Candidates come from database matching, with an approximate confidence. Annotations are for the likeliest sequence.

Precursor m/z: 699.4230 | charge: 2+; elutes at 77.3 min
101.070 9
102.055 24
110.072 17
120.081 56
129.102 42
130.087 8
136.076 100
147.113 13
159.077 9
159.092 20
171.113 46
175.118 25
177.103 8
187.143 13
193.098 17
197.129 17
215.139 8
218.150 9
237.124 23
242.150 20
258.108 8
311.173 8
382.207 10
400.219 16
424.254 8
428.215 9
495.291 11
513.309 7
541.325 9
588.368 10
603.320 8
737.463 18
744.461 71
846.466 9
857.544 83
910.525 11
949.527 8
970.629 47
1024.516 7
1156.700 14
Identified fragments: 129.102 y1-H2O, 130.087 y1-NH3, 147.113 y1, 171.113 b2, 218.150 y2, 242.150 b3, 258.108 int AN(deam)A, 400.219 a5, 428.215 b5, 588.368 y6, 744.461 y8, 857.544 y9, 970.629 y10, 1156.700 y12
Top candidate: LGAN(deam)AILGVSLAVAK
Assignment confidence: high, 98%
Modifications: deamidation on N4
Calculated mass: 1396.8290 Da
Organism: Sordaria macrospora

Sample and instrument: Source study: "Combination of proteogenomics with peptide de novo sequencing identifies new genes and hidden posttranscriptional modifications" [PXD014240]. Species sampled: Sordaria macrospora. Sample conditions: strain: R19027 (wild type); genotype: wild type; genome: PRJNA391581; material: mycelium; time: 7 days; medium: BMM liquid medium; method: trypsin digestion, pH 8. The peptides result from digestion with trypsin.